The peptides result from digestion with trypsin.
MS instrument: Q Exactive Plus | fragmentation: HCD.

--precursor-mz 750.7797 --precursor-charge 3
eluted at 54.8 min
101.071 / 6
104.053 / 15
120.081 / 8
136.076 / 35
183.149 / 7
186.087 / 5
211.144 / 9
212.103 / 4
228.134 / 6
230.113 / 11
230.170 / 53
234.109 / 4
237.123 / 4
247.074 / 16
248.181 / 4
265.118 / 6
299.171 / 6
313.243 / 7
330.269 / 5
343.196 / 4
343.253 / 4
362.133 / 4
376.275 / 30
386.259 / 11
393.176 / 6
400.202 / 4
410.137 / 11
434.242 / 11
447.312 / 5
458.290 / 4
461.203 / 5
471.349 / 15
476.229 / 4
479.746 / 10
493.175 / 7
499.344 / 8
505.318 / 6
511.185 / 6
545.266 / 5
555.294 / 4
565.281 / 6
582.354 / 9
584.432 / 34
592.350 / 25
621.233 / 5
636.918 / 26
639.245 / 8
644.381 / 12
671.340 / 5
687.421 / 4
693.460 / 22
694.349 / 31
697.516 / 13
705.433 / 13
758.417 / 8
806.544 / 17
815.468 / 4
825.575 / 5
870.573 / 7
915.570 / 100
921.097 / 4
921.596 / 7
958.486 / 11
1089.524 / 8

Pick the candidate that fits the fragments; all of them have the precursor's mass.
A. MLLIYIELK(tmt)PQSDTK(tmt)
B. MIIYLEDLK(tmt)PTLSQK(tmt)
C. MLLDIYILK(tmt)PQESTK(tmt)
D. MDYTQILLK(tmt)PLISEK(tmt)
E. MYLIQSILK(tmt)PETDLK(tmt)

Answer: D
b and y ions that find a matching peak: 2 for A, 1 for B, 1 for C, 15 for D and 2 for E.

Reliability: confident, 99%
Peak annotations: 376.275 y1+, 505.318 y2+, 592.350 y3+, 705.433 y4+, 915.570 y6+, 458.290 y6++, 636.918 y7++, 693.460 y8++, 806.544 y10++, 870.573 y11++, 921.097 y12++, 247.074 b2+, 410.137 b3+, 511.185 b4+, 639.245 b5+, 687.421 y4-H2O+, 493.175 b4-H2O+, 621.233 b5-H2O+, 183.149 internal-PL-CO, 211.144 internal-PL, 212.103 internal-TQ-H2O, 230.113 internal-TQ, 237.123 internal-YT-CO, 265.118 internal-YT, 343.196 internal-TQI, 393.176 internal-YTQ, 471.349 internal-LK(tmt), 584.432 internal-LLK(tmt), 697.516 internal-ILLK(tmt), 101.071 imm. Q, 104.053 imm. M, 136.076 imm. Y, 230.170 cleaved tag, 921.596 y12++ isotope